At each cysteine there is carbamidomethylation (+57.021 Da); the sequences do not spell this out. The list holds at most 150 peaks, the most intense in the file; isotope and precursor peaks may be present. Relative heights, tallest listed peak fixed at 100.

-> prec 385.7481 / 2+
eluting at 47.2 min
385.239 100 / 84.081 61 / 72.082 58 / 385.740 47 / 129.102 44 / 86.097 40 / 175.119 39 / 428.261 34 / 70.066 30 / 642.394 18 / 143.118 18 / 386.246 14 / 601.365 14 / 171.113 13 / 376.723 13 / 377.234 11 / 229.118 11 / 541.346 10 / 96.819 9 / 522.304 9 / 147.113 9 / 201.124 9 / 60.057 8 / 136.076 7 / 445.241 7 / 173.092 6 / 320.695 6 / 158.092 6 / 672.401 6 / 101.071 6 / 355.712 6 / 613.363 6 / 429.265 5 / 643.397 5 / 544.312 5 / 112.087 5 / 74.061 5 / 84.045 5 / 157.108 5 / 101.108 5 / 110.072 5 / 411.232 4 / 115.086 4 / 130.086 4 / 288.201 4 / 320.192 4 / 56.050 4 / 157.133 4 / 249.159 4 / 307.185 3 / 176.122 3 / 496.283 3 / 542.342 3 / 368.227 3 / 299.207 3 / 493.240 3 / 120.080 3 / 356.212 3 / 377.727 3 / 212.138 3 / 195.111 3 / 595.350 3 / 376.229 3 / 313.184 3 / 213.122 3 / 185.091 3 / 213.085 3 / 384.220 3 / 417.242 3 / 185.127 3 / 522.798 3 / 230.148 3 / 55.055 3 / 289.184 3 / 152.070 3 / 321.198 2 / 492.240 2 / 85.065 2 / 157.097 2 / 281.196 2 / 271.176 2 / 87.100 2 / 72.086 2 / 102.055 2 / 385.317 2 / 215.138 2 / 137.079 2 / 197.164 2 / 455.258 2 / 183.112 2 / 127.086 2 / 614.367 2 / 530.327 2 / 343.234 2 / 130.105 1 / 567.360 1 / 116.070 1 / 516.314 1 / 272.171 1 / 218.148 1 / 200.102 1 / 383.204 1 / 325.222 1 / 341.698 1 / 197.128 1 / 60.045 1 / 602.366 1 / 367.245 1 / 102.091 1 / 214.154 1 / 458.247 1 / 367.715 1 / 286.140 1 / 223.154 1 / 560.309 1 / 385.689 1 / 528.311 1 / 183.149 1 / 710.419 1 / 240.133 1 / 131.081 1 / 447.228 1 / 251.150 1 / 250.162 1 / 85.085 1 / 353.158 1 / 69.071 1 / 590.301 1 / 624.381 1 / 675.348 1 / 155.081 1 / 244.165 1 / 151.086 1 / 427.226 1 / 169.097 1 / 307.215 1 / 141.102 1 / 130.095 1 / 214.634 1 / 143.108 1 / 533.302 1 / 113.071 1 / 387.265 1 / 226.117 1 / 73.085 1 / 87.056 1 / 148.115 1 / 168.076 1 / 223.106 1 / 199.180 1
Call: KTIPGVR
Certainty: probable, 95%
Other possibilities: n/a
Molecular formula: C34H63N11O9
Calculated mass: 769.4810 Da
Precursor mass error: +0.8 ppm
Intensity explained: 40%
Precursor neutral mass: 769.482 Da
Fragment matches: 175.119 is y1, 428.261 is y4, 214.634 is y4^2, 541.346 is y5, 271.176 is y5^2, 642.394 is y6, 230.148 is b2, 343.234 is b3, 249.159 is b5^2, 157.108 is y1-H2O, 158.092 is y1-NH3, 411.232 is y4-NH3, 624.381 is y6-H2O, 313.184 is y6-NH3^2, 212.138 is b2-H2O, 213.122 is b2-NH3, 325.222 is b3-H2O, 101.108 is a1, 377.234 is precursor-NH3^2, 70.066 is immonium P, 72.082 is immonium V, 74.061 is immonium T, 84.081 is immonium K-NH3, 86.097 is immonium L/I, 112.087 is immonium R-NH3, 73.085 is immonium V isotope, 85.085 is immonium K-NH3 isotope, 87.100 is immonium L/I isotope, 176.122 is y1 isotope, 429.265 is y4 isotope, 643.397 is y6 isotope

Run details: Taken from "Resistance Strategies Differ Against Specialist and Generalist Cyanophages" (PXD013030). Sample conditions: organism: Synechococcus; treatment: uninfected. The digest was prepared with trypsin. Instrument = Q Exactive; fragmentation = HCD.